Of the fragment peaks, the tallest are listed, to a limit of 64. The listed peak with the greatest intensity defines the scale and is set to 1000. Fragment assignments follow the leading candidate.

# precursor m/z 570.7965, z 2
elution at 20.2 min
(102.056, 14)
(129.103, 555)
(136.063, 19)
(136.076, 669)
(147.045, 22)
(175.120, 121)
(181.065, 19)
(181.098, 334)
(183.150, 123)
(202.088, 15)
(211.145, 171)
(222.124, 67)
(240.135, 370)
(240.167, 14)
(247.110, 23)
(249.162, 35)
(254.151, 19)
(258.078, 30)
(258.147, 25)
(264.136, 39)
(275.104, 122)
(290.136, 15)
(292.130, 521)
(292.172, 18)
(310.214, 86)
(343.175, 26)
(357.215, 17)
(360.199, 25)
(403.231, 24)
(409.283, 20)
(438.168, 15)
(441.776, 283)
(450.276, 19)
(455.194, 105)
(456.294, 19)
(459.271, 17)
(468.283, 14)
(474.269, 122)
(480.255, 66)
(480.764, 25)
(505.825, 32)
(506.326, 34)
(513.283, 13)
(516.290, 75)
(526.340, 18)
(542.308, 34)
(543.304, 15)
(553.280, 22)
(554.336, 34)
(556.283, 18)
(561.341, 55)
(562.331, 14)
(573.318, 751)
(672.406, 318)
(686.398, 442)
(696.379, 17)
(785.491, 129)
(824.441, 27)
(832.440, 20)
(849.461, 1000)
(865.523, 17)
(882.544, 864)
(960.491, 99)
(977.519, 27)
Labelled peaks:
* 175.12 = y1
* 360.20 = y3
* 459.27 = y4
* 516.29 = y5
* 573.32 = y6
* 686.40 = y7
* 849.46 = y8
* 977.52 = y9
* 292.13 = b2
* 455.19 = b3
* 343.18 = y3-17
* 556.28 = y6-17
* 832.44 = y8-17
* 960.49 = y9-17
* 275.10 = b2-17
* 438.17 = b3-17
* 264.14 = a2
* 136.08 = immonium Y
Suggested sequence: YQYLGGVNAR
Estimated confidence: 0.99
Next best: -
Elemental formula: C51H77N15O15; Backbone bonds with an ion: 8 of 9; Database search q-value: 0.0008; Precursor neutral mass: 1139.578 Da; Peptide ends: one end was not made by the enzyme; Order not fixed by the main ion series: N8-A9

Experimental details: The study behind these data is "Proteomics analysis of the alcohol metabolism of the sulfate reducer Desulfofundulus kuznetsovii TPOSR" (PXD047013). The sample comes from Desulfofundulus sp. TPOSR. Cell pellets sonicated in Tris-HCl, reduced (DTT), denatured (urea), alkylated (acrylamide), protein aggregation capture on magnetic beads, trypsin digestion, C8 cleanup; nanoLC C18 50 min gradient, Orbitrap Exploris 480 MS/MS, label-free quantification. Conditions of this sample: strain: TPOSR (DSM 110707); genome: GCF_011393055.1; material: cells; treatment: lactate (20 mM) as electron donor; time: mid-exponential phase. Enzyme used for proteolysis: trypsin. The fragmentation method was HCD, and the measurements were made on Orbitrap Exploris 480.